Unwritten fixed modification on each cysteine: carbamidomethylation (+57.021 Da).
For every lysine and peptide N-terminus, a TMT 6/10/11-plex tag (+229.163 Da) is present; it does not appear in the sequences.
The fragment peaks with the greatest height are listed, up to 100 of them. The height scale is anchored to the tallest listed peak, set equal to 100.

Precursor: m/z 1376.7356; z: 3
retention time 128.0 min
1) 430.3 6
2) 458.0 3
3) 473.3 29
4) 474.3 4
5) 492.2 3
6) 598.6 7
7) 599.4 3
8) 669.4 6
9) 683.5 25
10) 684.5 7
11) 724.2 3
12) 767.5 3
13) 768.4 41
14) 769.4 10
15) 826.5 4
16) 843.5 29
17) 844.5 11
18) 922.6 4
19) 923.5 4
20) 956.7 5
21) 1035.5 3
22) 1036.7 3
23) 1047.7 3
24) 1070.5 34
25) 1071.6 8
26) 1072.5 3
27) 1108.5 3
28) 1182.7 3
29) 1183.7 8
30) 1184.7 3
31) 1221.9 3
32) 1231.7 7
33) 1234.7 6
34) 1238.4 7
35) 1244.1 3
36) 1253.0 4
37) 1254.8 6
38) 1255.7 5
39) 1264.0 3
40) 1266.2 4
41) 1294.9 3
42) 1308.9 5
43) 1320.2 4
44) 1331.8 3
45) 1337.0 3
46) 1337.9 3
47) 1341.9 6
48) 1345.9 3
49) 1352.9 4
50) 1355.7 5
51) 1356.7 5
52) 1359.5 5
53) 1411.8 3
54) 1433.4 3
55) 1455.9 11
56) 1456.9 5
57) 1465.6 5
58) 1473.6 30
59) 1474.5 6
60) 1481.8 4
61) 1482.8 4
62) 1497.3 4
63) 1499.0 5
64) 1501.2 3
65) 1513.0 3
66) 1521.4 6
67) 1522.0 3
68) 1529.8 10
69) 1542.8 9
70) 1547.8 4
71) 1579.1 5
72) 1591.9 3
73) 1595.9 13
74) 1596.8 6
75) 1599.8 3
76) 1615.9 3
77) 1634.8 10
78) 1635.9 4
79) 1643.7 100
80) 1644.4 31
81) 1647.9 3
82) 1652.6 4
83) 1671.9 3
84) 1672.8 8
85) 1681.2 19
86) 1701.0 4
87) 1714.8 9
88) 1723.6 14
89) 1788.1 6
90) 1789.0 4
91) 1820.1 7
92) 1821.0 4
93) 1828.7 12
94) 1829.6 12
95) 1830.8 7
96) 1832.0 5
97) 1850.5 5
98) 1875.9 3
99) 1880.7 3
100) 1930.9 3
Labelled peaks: 430.3 [b2], 473.3 [y2], 474.3 [y2 M+1], 669.4 [b5], 683.5 [y4], 684.5 [y4 M+1], 768.4 [b6], 769.4 [b6 M+1], 826.5 [y5-NH3], 843.5 [y5], 844.5 [y5 M+1], 922.6 [b8], 956.7 [y6], 1035.5 [b9], 1070.5 [y7], 1071.6 [y7 M+1], 1183.7 [y8], 1184.7 [y8 M+1], 1254.8 [y9], 1255.7 [y9 M+1], 1455.9 [b12], 1456.9 [b12 M+1], 1473.6 [b27++], 1481.8 [y11], 1482.8 [y11 M+1], 1529.8 [b28++], 1542.8 [b13], 1595.9 [y12], 1596.8 [y12 M+1], 1599.8 [b14], 1634.8 [b30-H2O++ or b30-NH3++], 1643.7 [b30++], 1681.2 [y29++], 1714.8 [b31-H2O++ or b31-NH3++], 1723.6 [b31++], 1828.7 [b33++]
Assignment: TVPAAVPGICFLSGGMSEEDATLNLNAINLCPLPK
ID confidence: 0.99
Alternative assignments: nothing close
Mods: only the fixed ones
Chemical formula: C176[13C]8H301N43[15N]2O55S3
Calculated monoisotopic mass: 4127.1511 Da
Bond coverage: 17 of 34
From protein: Fructose-bisphosphate aldolase B (ALDOB, P05062)
Residues: 260-294
Protein's organism: Homo sapiens
Residues the ladder does not order: T1-V2, P3-A5, P7-G8, C10-L12, G15-L23, L25-N26, P32-L33, P34-K35

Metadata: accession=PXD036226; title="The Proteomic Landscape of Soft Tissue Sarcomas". Source species: Homo sapiens. Sample details: material: formalin-fixed paraffin-embedded tumour tissue; clinical group: soft tissue sarcoma; mixed: 10 sarcoma patient samples plus pooled reference; fraction: high-pH fraction 04. The sample was digested using trypsin. The fragmentation method was CID, and the measurements were made on Orbitrap Fusion Lumos. Fragment tolerance: 0.5 m/z.